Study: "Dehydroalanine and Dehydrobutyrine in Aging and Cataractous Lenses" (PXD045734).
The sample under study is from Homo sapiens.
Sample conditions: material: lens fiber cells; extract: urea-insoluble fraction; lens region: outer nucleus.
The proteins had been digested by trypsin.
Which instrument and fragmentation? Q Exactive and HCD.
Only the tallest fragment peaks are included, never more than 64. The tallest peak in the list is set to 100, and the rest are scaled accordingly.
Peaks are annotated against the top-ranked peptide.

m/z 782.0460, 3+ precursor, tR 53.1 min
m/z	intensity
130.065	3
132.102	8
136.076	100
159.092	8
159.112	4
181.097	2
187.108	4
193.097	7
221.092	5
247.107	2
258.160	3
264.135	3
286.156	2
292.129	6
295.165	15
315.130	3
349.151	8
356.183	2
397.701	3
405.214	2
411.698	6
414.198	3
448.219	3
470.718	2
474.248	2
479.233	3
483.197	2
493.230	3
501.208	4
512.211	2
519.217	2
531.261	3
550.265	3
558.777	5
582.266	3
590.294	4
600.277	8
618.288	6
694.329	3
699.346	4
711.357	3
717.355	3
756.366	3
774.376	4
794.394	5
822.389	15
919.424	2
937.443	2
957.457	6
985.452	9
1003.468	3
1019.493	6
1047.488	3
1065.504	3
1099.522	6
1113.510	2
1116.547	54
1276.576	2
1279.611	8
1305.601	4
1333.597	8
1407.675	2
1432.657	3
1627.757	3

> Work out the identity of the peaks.
132.102,y1
136.076,imm(Y)
159.092,imm(W)
159.112,a2
187.108,b2
193.097,int. GY-CO
221.092,int. GY
258.160,int. WV-CO
264.135,int. YQ-CO
286.156,int. WV
292.129,int. YQ
295.165,y2
349.151,int. GYQ
405.214,y3-H2O
414.198,b5-H2O
448.219,int. VGYQ
474.248,int. PGYR
512.211,int. GYQY
550.265,y9-NH3²⁺
558.777,y9²⁺
590.294,a6
600.277,b6-H2O
618.288,b6
694.329,int. PGYRGY
699.346,b7-H2O
717.355,b7
756.366,b8-H2O
774.376,b8
919.424,b9-H2O
937.443,b9
1019.493,y8
1047.488,b10-H2O
1065.504,b10
1099.522,y9-NH3
1116.547,y9
1279.611,y10
1407.675,y11
1627.757,y13

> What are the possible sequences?
VSSGTWVGYQYPGYRGYQYL
Estimated confidence: 99%
Other candidates: none

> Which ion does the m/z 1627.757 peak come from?
m/z 1627.757 = y13; the last 13 residues (GYQYPGYRGYQYL), charge 1+.

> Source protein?
Beta-crystallin B1 (CRYBB1, P53674), residues 188 to 207.

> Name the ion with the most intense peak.
You are looking at imm(Y) at m/z 136.076, which corresponds to the immonium ion of tyrosine.